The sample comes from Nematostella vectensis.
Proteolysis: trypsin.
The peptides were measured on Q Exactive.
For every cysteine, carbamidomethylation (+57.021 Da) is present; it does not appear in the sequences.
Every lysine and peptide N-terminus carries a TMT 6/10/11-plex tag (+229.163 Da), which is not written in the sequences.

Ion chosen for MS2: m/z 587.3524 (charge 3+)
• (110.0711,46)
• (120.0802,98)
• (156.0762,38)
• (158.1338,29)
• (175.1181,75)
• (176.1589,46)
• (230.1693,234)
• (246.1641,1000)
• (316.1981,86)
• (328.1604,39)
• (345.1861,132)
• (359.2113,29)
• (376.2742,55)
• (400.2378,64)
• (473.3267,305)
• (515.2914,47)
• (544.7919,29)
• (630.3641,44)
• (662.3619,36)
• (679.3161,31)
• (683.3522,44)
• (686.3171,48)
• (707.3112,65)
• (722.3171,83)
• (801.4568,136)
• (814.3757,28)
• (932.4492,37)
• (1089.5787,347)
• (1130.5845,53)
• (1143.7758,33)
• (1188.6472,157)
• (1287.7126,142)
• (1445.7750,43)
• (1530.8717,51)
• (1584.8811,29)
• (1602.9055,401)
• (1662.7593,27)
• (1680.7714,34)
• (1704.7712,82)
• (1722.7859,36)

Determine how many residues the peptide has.
It contains 9 residues.

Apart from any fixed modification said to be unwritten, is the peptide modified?
Negative.

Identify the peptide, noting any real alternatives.
1. EEEKDVVPK, confident

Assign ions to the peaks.
230.1693 = whole tag; 359.2113 = b1+; 376.2742 = y1+; 473.3267 = y2+; 1089.5787 = b5+; 1188.6472 = b6+; 1287.7126 = b7+

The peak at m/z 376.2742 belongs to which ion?
m/z 376.2742 = y1+; the last residue (K), charge 1+.

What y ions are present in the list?
y1 and y2.

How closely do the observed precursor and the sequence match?
The theoretical m/z is 587.3518, which gives an error of +1.0 ppm.